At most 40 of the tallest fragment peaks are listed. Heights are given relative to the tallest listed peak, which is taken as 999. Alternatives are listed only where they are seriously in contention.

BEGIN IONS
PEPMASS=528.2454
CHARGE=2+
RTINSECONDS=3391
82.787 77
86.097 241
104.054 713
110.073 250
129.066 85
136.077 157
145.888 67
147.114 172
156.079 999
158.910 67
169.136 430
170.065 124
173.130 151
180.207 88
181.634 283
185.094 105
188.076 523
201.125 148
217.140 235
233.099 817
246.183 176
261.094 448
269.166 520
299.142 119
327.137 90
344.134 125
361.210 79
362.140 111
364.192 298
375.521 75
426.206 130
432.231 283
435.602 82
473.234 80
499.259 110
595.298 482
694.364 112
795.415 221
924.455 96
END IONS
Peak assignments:
156.079	y1 +H
269.166	y2 +I
432.231	y3 +Y
595.298	y4 +Y
694.364	y5 +V
795.415	y6 +T
924.455	y7 +E
261.094	b2 +ME
362.140	b3 +T
344.134	b3-H2O
233.099	a2
173.130	TV-CO internal
201.125	TV internal
299.142	YY-CO internal
327.137	YY internal
364.192	TVY internal
426.206	VYY internal
86.097	Imm-L/I
104.054	Imm-M
110.073	Imm-H
136.077	Imm-Y
Call: METVYYIH
Confidence in the match: almost certain
Formula: C49H70N10O14S
Precursor mass error: -3.0 ppm
Bonds covered: 7 of 7
Observed mass: 1054.476 Da

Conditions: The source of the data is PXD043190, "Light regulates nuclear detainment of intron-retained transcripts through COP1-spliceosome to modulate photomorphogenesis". Sampled organism(s): Arabidopsis thaliana. Immunoprecipitation of tagged DCS proteins, on-bead Lys-C/trypsin digestion, StageTip cleanup; Easy-nLC 1200 with a 35 cm C18 column, 75 min gradient; Orbitrap Eclipse DDA with HCD fragmentation and ion-trap MS2. Recorded for this sample: genotype: DCS2 overexpression (YFP tag); treatment: immunoprecipitation bait DCS2 (YFP tag). Digestion enzyme: trypsin. Fragmentation technique: HCD.